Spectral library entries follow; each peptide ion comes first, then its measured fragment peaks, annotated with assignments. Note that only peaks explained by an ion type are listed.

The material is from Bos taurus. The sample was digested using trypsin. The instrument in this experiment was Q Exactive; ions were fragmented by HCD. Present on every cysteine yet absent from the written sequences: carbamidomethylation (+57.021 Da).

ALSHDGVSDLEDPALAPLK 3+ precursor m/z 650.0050
147.113 <202> y1
157.133 <138> a2
169.098 <114> internal-PA
201.123 <117> internal-LS
243.134 <99> internal-LE
244.165 <478> a3
282.180 <98> internal-PAL
355.234 <527> y7++
357.250 <617> y3
428.288 <311> y4
441.703 <130> b9++
524.241 <102> b5
541.371 <187> y5
612.408 <189> y6
680.345 <363> b7
709.460 <935> y7
767.372 <96> b8
824.490 <393> y8
864.387 <98> b9-H2O
882.402 <999> b9
953.530 <227> y9
995.477 <263> b10
1124.521 <108> b11
1239.544 <197> b12
Est. probability: 95%

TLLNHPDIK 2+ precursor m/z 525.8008
147.113 <558> y1
187.144 <999> a2
215.139 <475> b2
260.197 <574> y2
472.276 <300> y4
579.327 <132> b5
723.378 <254> y6
791.406 <316> b7
836.461 <497> y7
Est. probability: 99%